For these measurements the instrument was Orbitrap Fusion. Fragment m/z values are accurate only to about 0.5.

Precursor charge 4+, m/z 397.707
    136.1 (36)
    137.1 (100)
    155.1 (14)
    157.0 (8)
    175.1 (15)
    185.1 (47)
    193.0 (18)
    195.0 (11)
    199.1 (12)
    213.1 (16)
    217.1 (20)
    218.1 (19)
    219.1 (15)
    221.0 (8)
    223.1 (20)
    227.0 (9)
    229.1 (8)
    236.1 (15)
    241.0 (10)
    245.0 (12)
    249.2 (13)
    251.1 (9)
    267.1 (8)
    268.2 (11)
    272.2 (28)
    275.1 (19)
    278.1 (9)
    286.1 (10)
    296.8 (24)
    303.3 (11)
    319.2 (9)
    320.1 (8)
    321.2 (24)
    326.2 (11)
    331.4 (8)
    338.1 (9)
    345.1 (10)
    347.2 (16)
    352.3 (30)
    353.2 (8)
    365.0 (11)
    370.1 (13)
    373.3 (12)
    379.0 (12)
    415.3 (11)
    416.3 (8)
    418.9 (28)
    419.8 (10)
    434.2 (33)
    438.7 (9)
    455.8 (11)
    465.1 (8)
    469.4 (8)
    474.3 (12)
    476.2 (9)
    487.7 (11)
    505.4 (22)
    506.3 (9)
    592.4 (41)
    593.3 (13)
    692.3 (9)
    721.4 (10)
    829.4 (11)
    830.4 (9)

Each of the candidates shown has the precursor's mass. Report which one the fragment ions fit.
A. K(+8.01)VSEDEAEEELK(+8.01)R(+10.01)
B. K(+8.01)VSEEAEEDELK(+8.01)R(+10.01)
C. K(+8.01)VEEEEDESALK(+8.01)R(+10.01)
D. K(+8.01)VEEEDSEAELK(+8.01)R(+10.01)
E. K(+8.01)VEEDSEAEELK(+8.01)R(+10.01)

C fits best.

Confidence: 99%
Fragment annotation:
185.1  y1
592.4  y5
434.2  y3 or b7^2+
352.3  y6-H2O^2+
418.9  y7^2+
321.2  y2
296.8  y5^2+
505.4  y4
347.2  b3-H2O
236.1  b2
593.3  y5 isotope
721.4  y6
506.3  y4 isotope
476.2  b4-H2O